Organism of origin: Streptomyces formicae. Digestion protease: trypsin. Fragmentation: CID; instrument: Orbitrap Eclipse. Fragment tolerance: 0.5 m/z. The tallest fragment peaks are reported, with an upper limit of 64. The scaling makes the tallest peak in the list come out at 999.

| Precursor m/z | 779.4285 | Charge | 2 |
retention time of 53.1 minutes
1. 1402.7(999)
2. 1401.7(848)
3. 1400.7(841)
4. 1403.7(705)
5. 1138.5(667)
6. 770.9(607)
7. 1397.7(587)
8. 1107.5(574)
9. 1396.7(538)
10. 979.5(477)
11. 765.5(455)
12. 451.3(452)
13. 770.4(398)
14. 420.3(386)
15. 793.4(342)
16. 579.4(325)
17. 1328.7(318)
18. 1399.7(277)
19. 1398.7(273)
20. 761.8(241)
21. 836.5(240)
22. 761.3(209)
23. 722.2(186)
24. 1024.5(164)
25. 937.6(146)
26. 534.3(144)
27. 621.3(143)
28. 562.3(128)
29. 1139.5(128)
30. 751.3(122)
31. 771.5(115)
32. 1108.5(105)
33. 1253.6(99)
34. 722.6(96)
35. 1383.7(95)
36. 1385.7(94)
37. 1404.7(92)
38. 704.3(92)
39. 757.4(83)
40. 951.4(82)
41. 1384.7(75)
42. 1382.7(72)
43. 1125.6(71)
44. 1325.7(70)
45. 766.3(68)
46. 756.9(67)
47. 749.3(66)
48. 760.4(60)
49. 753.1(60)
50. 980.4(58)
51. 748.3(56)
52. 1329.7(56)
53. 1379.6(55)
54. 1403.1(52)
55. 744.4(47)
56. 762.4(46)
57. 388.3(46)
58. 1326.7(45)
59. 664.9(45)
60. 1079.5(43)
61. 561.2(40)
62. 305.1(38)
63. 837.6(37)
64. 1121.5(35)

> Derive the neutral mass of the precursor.
1556.842 Da, the result of (m/z minus 1.00728) times 2.

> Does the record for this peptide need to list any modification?
Yes. Present: a TMTpro tag on the N-terminus and a TMTpro tag on K8.

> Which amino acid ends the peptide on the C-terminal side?
K (lysine).

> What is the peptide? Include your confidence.
(+304.21)-DNSTAWQK(+304.21)
Est. probability: 99%

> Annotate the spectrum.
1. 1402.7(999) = none
2. 1401.7(848) = none
3. 1400.7(841) = none
4. 1403.7(705) = none
5. 1138.5(667) = y7
6. 770.9(607) = precursor-H2O 2+
7. 1397.7(587) = none
8. 1107.5(574) = b7
9. 1396.7(538) = none
10. 979.5(477) = b6
11. 765.5(455) = y3
12. 451.3(452) = y1
13. 770.4(398) = none
14. 420.3(386) = b1
15. 793.4(342) = b5
16. 579.4(325) = y2
17. 1328.7(318) = none
18. 1399.7(277) = none
19. 1398.7(273) = none
20. 761.8(241) = none
21. 836.5(240) = y4
22. 761.3(209) = none
23. 722.2(186) = none
24. 1024.5(164) = y6
25. 937.6(146) = y5
26. 534.3(144) = b2
27. 621.3(143) = b3
28. 562.3(128) = y2-NH3
29. 1139.5(128) = y7 M+1
30. 751.3(122) = none
31. 771.5(115) = none
32. 1108.5(105) = b7 M+1
33. 1253.6(99) = none
34. 722.6(96) = none
35. 1383.7(95) = none
36. 1385.7(94) = none
37. 1404.7(92) = none
38. 704.3(92) = b4-H2O
39. 757.4(83) = none
40. 951.4(82) = none
41. 1384.7(75) = none
42. 1382.7(72) = none
43. 1125.6(71) = none
44. 1325.7(70) = none
45. 766.3(68) = y3 M+1
46. 756.9(67) = none
47. 749.3(66) = none
48. 760.4(60) = none
49. 753.1(60) = none
50. 980.4(58) = b6 M+1
51. 748.3(56) = none
52. 1329.7(56) = none
53. 1379.6(55) = none
54. 1403.1(52) = none
55. 744.4(47) = none
56. 762.4(46) = none
57. 388.3(46) = none
58. 1326.7(45) = none
59. 664.9(45) = none
60. 1079.5(43) = a7
61. 561.2(40) = none
62. 305.1(38) = none
63. 837.6(37) = y4 M+1
64. 1121.5(35) = y7-NH3